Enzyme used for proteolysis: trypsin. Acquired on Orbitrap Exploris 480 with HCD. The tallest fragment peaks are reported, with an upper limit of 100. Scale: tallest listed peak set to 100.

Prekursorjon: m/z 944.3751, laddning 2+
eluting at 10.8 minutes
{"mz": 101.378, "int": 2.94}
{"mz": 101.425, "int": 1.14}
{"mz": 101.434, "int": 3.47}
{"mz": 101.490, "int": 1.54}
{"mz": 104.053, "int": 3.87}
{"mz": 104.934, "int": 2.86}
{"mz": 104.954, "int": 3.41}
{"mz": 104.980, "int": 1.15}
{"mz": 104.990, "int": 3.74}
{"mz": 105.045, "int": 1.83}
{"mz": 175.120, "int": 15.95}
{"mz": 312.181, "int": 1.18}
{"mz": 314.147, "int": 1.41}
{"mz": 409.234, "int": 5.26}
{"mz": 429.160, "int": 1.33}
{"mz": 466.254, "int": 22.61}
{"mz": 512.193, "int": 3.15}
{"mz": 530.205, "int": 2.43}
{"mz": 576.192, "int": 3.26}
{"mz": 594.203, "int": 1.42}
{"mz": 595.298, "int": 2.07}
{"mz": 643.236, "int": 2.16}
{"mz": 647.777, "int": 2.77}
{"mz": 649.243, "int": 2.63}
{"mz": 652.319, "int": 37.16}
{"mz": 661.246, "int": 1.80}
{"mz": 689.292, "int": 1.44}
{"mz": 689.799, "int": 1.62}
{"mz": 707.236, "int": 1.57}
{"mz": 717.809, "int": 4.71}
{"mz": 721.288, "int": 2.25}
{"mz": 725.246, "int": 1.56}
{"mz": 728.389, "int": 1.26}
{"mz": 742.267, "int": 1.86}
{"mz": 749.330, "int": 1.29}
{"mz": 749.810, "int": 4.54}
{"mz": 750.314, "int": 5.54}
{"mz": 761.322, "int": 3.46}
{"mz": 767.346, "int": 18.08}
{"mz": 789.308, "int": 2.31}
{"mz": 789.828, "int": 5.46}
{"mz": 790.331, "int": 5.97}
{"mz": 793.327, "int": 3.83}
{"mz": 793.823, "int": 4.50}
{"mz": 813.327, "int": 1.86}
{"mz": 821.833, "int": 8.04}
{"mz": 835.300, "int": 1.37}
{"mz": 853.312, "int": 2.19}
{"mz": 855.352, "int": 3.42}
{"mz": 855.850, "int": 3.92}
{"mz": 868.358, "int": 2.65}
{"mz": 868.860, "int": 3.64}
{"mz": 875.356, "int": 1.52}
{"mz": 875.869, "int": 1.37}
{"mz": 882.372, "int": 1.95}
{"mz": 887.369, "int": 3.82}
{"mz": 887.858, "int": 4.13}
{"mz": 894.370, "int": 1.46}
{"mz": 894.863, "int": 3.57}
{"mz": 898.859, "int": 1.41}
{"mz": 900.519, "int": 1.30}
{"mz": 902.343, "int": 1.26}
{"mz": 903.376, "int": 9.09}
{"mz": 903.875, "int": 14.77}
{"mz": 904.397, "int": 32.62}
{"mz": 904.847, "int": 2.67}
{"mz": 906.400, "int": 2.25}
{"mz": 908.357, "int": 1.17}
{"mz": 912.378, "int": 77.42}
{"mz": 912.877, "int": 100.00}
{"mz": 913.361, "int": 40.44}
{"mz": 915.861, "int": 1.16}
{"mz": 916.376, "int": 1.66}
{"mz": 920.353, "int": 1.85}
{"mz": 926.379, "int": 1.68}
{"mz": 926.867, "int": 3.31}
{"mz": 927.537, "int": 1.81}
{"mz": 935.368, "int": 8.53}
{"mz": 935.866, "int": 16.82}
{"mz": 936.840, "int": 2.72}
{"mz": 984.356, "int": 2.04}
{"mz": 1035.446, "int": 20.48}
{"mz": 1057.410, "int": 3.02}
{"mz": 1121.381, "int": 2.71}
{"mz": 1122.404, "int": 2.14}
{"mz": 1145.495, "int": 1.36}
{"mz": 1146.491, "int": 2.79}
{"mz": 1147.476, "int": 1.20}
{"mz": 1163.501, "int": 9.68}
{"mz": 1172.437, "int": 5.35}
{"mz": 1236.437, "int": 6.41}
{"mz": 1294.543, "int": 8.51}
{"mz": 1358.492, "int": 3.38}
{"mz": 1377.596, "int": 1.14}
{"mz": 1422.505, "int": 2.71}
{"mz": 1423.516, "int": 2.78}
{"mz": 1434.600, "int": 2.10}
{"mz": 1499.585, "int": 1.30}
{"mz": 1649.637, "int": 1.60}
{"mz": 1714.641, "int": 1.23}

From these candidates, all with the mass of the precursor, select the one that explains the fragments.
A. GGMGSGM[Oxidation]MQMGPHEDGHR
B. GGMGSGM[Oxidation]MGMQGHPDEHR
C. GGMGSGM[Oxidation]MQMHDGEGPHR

Candidate C: GGMGSGM[Oxidation]MQMHDGEGPHR.

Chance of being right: 0.99
Matched peaks: {"104.05": "imm M", "175.12": "y1", "312.18": "y2", "409.23": "y3", "429.16": "b6-H2O", "466.25": "y4", "512.19": "int QMHD", "530.21": "b7-CH4SO", "576.19": "b7-H2O", "594.20": "b7", "595.30": "y5", "647.78": "y11(2+)", "652.32": "y6", "661.25": "b8-CH4SO", "689.29": "y12-CH4SO(2+)", "689.80": "y12-CH4SO(2+) isotope", "707.24": "b8-H2O", "717.81": "y13-CH4SO(2+)", "721.29": "y12(2+)", "725.25": "b8", "749.33": "y7-H2O", "749.81": "y13(2+)", "750.31": "y7-NH3", "761.32": "y14-CH4SO(2+)", "767.35": "y7", "789.31": "b9-CH4SO", "793.33": "y14(2+)", "793.82": "y14(2+) isotope", "813.33": "y15-NH3(2+)", "821.83": "y15(2+)", "835.30": "b9-H2O", "853.31": "b9", "887.37": "y8-NH3", "904.40": "y8", "912.38": "p-CH4SO(2+)", "912.88": "p-CH4SO(2+) isotope", "915.86": "y17(2+)", "935.37": "p-H2O(2+)", "935.87": "p-NH3(2+)", "984.36": "b10", "1035.45": "y9", "1057.41": "b11-CH4SO", "1121.38": "b11", "1145.50": "y10-H2O", "1146.49": "y10-NH3", "1163.50": "y10", "1172.44": "b12-CH4SO", "1236.44": "b12", "1294.54": "y11", "1358.49": "b14-CH4SO", "1422.51": "b14", "1423.52": "b14 isotope", "1434.60": "y13-CH4SO", "1649.64": "b17-CH4SO"}